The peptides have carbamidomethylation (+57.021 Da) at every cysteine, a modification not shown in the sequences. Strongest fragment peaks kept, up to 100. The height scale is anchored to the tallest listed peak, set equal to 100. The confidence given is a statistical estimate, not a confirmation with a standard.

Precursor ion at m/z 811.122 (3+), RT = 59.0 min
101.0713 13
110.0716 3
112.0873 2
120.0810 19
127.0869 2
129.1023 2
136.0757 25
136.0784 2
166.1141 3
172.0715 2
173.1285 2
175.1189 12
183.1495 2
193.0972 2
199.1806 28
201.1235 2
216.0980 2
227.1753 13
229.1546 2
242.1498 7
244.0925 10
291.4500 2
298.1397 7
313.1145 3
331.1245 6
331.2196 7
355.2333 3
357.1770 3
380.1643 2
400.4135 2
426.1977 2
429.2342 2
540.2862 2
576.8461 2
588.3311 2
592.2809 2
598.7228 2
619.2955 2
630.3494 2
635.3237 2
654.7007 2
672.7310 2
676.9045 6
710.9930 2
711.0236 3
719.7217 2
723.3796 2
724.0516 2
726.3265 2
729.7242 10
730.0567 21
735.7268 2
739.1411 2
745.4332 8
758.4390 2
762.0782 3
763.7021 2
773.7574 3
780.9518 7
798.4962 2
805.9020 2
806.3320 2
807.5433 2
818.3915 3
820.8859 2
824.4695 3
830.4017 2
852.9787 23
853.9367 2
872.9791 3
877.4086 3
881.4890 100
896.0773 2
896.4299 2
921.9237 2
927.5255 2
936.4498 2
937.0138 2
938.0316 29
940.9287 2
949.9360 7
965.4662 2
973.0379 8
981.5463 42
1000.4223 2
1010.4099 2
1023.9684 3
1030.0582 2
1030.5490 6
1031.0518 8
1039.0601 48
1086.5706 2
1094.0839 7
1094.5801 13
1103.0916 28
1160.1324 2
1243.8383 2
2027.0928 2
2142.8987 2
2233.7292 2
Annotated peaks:
881.4890	y17++
1039.0601	y20++
981.5463	y19++
199.1806	a2
1103.0916	y21++
852.9787	y16++
227.1753	b2
1094.5801	y21-NH3++
101.0713	immonium Q
175.1189	y1
244.0925	int QD
973.0379	y19-NH3++
1031.0518	y20-NH3++ isotope
745.4332	y13++
242.1498	int LQ
1094.0839	y21-H2O++
331.2196	y2
780.9518	y14++
298.1397	int APE
331.1245	int QDS
676.9045	y12++
1030.5490	y20-NH3++
357.1770	int LQD
824.4695	y15++
355.2333	b3
110.0716	immonium H
872.9791	y17-NH3++
313.1145	int QDS-H2O
166.1141	y2++
112.0873	immonium R-NH3
201.1235	int SL
735.7268	y21+++
1030.0582	y20-H2O++
576.8461	y10++
216.0980	int GSA
173.1285	int SL-CO
Hits:
* LLQDSLGGSAHSILIANIAPERR | 99%
PTMs: none | Matched intensity: 66% | Protein match: Kinesin-like protein KIF22 (KIF22, Q14807) | Location: 328-350 | Organism: Homo sapiens | Neutral mass: 2430.344 Da

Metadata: The sample was obtained from Homo sapiens. Cleavage enzyme: trypsin. The data were collected using HCD fragmentation.